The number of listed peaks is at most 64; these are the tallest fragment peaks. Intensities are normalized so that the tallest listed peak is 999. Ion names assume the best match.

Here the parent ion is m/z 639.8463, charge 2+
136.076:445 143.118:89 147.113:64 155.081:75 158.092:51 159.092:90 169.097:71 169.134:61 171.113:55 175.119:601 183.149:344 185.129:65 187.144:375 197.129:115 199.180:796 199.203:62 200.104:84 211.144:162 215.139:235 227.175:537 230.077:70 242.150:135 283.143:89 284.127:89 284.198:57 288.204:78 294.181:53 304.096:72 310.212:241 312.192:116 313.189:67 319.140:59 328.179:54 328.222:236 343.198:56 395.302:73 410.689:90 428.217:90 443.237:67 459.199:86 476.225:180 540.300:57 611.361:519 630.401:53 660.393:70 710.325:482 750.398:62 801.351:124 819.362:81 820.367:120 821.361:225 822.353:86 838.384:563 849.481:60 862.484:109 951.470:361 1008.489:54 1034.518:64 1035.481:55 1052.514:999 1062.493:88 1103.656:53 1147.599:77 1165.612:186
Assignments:
y1+: 175.119
y3+: 476.225
y5+: 710.325
y6+: 838.384
y7+: 951.470
y8+: 1052.514
b2+: 227.175
b3+: 328.222
y1-NH3+: 158.092
y3-NH3+: 459.199
y6-H2O+: 820.367
y6-NH3+: 821.361
y6-H2O++: 410.689
y8-NH3+: 1035.481
y9-H2O+: 1147.599
b3-H2O+: 310.212
a2+: 199.180
internal LT-CO: 187.144
internal LT-H2O: 197.129
internal QA: 200.104
internal LT: 215.139
internal LQ: 242.150
internal LQA: 313.189
internal TLQ: 343.198
imm Y: 136.076
imm W: 159.092
Candidates, best first: {"ILTLQAYWDR": "99%"}
Monoisotopic mass: 1277.6768 Da; Mass error: +1.0 ppm; Explained intensity: 66%; Bonds covered: 6 of 9; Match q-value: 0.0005; Source protein: Glycine--tRNA ligase alpha subunit (glyQ, Q1LR92); Protein positions: 8-17; Taxon: Cupriavidus metallidurans; Neutral mass: 1277.678 Da; Stretches of unproven order: A6-Y7, W8-D9

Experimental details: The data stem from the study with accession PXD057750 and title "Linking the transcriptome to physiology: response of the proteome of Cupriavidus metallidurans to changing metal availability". The sample was sourced from Cupriavidus metallidurans CH34. Proteins were digested with trypsin. How were the spectra acquired? On Orbitrap Exploris 480, using HCD.